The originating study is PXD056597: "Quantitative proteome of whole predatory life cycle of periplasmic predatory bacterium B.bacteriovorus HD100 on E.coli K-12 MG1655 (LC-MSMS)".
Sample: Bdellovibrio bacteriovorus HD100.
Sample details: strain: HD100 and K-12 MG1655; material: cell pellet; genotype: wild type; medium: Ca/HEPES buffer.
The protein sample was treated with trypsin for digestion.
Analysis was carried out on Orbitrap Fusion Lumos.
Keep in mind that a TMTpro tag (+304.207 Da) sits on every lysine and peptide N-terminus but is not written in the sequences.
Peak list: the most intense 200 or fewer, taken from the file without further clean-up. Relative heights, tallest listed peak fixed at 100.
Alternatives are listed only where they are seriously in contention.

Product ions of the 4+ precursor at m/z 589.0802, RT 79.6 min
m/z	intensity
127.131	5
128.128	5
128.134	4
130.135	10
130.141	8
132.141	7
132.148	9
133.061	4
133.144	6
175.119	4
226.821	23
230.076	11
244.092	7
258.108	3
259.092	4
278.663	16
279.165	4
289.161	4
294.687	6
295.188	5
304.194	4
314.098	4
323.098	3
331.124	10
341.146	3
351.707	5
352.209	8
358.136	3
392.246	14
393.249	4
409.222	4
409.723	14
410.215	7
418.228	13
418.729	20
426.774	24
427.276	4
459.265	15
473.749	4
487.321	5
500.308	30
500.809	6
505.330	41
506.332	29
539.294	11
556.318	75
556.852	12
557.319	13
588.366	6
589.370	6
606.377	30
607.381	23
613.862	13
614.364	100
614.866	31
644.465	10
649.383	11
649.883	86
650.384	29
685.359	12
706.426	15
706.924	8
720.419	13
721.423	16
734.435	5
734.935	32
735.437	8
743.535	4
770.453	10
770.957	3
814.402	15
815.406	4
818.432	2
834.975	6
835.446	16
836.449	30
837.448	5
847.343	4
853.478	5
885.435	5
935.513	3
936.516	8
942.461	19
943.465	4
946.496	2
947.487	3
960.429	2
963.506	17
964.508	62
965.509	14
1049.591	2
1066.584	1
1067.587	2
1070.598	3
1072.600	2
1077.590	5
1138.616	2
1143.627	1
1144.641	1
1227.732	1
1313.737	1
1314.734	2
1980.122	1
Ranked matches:
* KDFLDALGAEEPGLNR | confident
Modified residues: only the fixed ones
Molecular formula: C92[13C]14H171N23[15N]4O32
Monoisotopic mass: 2352.2935 Da
Share of listed intensity explained: 53%
Source protein: Ribosome-binding ATPase YchF (ychF, Q6MJR2)
Position in protein: 256-271
Neutral mass: 2352.292 Da
Residues the ladder does not order: K1-D2, G13-L14
Fragment ions:
m/z 175.119: y1
m/z 289.161: y2
m/z 459.265: y4
m/z 556.318: y5
m/z 278.663: y5^2
m/z 685.359: y6
m/z 814.402: y7
m/z 885.435: y8
m/z 942.461: y9
m/z 426.774: b2^2
m/z 500.308: b3^2
m/z 556.852: b4^2
m/z 614.364: b5^2
m/z 649.883: b6^2
m/z 706.426: b7^2
m/z 734.935: b8^2
m/z 770.453: b9^2
m/z 834.975: b10^2
m/z 539.294: y5-NH3
m/z 258.108: internal-GAE
m/z 259.092: internal-EE
m/z 127.131: tag reporter
m/z 128.128: tag reporter
m/z 128.134: tag reporter
m/z 130.135: tag reporter
m/z 130.141: tag reporter
m/z 132.141: tag reporter
m/z 132.148: tag reporter
m/z 133.144: tag reporter
m/z 279.165: y5^2 M+1
m/z 427.276: b2^2 M+1
m/z 500.809: b3^2 M+1
m/z 557.319: y5 M+1
m/z 614.866: b5^2 M+1
m/z 650.384: b6^2 M+1
m/z 706.924: b7^2 M+1
m/z 735.437: b8^2 M+1
m/z 770.957: b9^2 M+1
m/z 815.406: y7 M+1
m/z 943.465: y9 M+1